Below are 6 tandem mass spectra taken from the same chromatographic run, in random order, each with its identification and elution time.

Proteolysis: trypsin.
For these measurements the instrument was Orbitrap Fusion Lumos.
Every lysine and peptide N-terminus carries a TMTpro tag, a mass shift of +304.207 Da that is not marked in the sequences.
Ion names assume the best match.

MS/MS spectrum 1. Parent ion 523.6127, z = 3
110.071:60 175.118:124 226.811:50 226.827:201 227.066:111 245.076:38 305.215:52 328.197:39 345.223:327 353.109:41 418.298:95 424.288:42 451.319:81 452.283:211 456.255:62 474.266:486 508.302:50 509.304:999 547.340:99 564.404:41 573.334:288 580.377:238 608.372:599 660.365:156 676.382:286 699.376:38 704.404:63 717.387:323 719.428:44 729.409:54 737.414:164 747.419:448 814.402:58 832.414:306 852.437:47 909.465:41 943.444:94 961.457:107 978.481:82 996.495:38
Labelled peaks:
175.12 y1
345.22 y3
474.27 y4
573.33 y5
660.37 y6
717.39 y7
832.41 y8
961.46 y9
452.28 b1
509.30 b2
608.37 b3
737.41 b4
852.44 b5
909.47 b6
996.50 b7
328.20 y3-NH3
456.26 y4-H2O
699.38 y7-H2O
814.40 y8-H2O
943.44 y9-H2O
978.48 b7-H2O
424.29 a1
580.38 a3
227.07 int(ED-H2O)
245.08 int(ED)
305.22 intact tag
What it could be:
1) FGVEDGSVEGLR (99%)
Retention time: 64.0 min

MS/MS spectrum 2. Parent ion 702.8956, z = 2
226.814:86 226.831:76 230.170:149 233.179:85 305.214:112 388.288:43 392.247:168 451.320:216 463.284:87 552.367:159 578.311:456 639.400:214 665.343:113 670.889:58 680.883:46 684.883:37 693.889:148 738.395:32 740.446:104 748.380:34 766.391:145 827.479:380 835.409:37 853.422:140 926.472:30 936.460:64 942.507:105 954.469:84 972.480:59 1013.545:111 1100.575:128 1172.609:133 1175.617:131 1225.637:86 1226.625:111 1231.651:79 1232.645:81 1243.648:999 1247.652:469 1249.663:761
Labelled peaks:
451.32 y1
552.37 y2
639.40 y3
740.45 y4
827.48 y5
942.51 y6
1013.55 y7
392.25 b1
463.28 b2
578.31 b3
665.34 b4
766.39 b5
853.42 b6
954.47 b7
748.38 b5-H2O
835.41 b6-H2O
936.46 b7-H2O
738.40 a5
926.47 a7
693.89 prec-H2O(2+)
305.21 intact tag
What it could be:
1) SADSTSTK (99%)
Retention time: 30.5 min

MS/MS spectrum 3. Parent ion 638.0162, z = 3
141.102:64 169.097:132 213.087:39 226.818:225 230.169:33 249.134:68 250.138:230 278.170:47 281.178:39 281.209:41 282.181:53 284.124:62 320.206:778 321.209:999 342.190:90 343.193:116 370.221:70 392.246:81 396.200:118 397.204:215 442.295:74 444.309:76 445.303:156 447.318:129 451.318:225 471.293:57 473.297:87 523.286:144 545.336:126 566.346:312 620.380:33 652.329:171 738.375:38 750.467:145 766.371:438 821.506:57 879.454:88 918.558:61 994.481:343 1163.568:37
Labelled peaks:
451.32 y1
566.35 y2
750.47 y4
821.51 y5
918.56 y6
392.25 b1
523.29 b2
652.33 b3
766.37 b4
879.45 b5
994.48 b6
738.38 a4
282.18 int(PAL)
284.12 int(DPA)
What it could be:
1) SMENIDPALADK (99%)
Retention time: 66.2 min

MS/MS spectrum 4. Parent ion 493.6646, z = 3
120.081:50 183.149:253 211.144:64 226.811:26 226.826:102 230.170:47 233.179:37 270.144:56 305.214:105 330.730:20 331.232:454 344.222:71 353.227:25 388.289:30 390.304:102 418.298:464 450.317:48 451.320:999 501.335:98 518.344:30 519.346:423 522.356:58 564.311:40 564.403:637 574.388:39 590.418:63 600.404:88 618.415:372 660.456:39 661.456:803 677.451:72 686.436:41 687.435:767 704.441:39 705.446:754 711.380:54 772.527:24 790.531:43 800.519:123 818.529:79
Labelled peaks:
451.32 y1
564.40 y2
661.46 y3
331.23 y3(2+)
418.30 b1
519.35 b2
618.42 b3
705.45 b4
818.53 b5
501.34 b2-H2O
600.40 b3-H2O
687.44 b4-H2O
800.52 b5-H2O
390.30 a1
590.42 a3
677.45 a4
790.53 a5
183.15 int(IP-CO)
211.14 int(IP)
305.21 intact tag
What it could be:
1) ITVSIPLK (99%)
Retention time: 80.7 min

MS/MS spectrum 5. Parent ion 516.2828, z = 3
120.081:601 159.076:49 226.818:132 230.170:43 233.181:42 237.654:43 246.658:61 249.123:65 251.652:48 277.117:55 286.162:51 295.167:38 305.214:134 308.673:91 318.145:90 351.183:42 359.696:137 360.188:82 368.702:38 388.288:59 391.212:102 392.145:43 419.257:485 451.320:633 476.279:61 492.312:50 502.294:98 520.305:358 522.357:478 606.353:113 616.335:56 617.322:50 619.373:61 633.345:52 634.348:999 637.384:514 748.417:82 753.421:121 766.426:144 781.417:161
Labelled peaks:
451.32 y1
522.36 y2
637.38 y3
766.43 y4
419.26 b1
520.31 b2
634.35 b3
781.42 b4
619.37 y3-H2O
748.42 y4-H2O
502.29 b2-H2O
616.34 b3-H2O
617.32 b3-NH3
492.31 a2
606.35 a3
753.42 a4
249.12 int(FE-CO)
277.12 int(FE)
392.15 int(FED)
120.08 imm. F
305.21 intact tag
What it could be:
1) NTNFEDAK (99%)
Retention time: 47.1 min

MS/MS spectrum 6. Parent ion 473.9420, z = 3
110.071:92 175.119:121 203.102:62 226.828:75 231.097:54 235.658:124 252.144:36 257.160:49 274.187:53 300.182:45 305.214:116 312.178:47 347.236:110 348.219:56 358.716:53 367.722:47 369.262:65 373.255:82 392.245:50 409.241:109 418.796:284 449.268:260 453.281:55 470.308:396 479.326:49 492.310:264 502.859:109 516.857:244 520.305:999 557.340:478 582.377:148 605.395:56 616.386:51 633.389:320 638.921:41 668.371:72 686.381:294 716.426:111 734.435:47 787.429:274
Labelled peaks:
175.12 y1
274.19 y2
373.26 y3
470.31 y4
235.66 y4(2+)
557.34 y5
686.38 y6
787.43 y7
392.25 b1
449.27 b2
520.31 b3
633.39 b4
734.44 b5
257.16 y2-NH3
453.28 y4-NH3
668.37 y6-H2O
716.43 b5-H2O
492.31 a3
605.40 a4
203.10 int(TE-CO)
231.10 int(TE)
305.21 intact tag
What it could be:
1) SGALTESPVVR (99%)
Retention time: 49.6 min